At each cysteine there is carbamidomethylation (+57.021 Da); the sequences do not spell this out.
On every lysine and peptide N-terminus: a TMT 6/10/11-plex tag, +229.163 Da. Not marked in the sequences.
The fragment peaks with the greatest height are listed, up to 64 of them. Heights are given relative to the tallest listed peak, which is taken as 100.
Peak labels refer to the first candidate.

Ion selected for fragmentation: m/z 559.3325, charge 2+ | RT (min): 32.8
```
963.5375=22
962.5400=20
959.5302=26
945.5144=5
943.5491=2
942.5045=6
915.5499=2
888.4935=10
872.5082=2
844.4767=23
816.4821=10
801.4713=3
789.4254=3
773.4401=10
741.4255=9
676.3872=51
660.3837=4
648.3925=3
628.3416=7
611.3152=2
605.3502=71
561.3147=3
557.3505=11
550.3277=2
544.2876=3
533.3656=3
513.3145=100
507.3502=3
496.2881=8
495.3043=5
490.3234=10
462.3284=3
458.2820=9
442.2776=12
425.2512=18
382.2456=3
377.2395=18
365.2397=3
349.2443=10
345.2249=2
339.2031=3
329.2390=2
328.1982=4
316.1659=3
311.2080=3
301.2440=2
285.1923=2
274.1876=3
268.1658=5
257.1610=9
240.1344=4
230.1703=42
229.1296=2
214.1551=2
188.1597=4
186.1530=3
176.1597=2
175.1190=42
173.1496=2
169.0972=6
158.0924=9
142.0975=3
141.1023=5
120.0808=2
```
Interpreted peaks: 175.1190 -> y1, 561.3147 -> y5, 660.3837 -> y6, 789.4254 -> y7, 329.2390 -> b1, 458.2820 -> b2, 557.3505 -> b3, 801.4713 -> b5, 872.5082 -> b6, 943.5491 -> b7, 158.0924 -> y1-NH3, 229.1296 -> y2-NH3, 544.2876 -> y5-NH3, 301.2440 -> a1, 915.5499 -> a7, 550.3277 -> precursor-H2O²⁺, 120.0808 -> Imm-F, 230.1703 -> whole tag
Ranked matches:
  VEVPFAAR	90%
Molecular formula: C49[13C]4H85N12[15N]O13
Theoretical neutral mass: 1116.6494 Da
Error: +0.9 ppm
Explained intensity: 21%
Observed mass: 1116.650 Da

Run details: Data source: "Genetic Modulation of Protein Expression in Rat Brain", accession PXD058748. The sample was sourced from Rattus norvegicus. Sample conditions: material: whole brain. The peptides result from digestion with trypsin. The spectra come from Orbitrap Fusion, and fragmentation was by HCD.